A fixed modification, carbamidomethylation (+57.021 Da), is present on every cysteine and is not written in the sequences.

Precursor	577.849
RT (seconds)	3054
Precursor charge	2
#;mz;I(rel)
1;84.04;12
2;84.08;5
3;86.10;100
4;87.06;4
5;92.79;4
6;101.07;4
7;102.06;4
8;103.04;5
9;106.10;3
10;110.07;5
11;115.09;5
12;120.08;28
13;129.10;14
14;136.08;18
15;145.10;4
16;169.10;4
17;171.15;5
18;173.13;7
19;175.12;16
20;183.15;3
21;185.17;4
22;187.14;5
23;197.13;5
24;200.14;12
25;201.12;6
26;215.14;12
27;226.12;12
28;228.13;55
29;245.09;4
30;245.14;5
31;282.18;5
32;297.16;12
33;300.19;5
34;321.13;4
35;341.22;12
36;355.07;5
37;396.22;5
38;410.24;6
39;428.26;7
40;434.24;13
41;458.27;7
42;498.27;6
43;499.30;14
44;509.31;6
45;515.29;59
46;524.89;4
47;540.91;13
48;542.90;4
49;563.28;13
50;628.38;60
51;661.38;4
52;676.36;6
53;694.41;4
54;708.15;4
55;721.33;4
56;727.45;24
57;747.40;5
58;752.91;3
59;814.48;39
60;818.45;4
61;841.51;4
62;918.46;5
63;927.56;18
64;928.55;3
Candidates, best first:
* INLSVLGPATR(+14.02)	0.99
Calculated mass: 1153.6819 Da | Bond coverage: 6 of 10 | From protein: Probable ATP-dependent RNA helicase DHX34 (DHX34, Q14147) | Residues: 106-116 | Neutral mass: 1153.683 Da | Residues whose order the peaks leave open: I1-N2, P8-R11
Fragment assignments: 86.10 (imm L/I), 87.06 (imm N), 169.10 (internal PA), 173.13 (internal LS-CO), 200.14 (a2), 201.12 (internal LS), 226.12 (internal GPA), 228.13 (b2), 282.18 (internal LSV-H2O), 300.19 (internal LSV), 341.22 (b3), 410.24 (b4-H2O), 458.27 (y4), 498.27 (y5-NH3), 509.31 (b5-H2O), 515.29 (y5), 628.38 (y6), 727.45 (y7), 814.48 (y8), 927.56 (y9)

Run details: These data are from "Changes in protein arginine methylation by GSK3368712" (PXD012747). Sample origin: Homo sapiens. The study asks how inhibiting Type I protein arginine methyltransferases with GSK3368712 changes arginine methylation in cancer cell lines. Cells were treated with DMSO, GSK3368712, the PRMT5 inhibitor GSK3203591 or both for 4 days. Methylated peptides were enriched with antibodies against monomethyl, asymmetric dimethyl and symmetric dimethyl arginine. The digesting enzyme was trypsin. The data were collected using HCD fragmentation.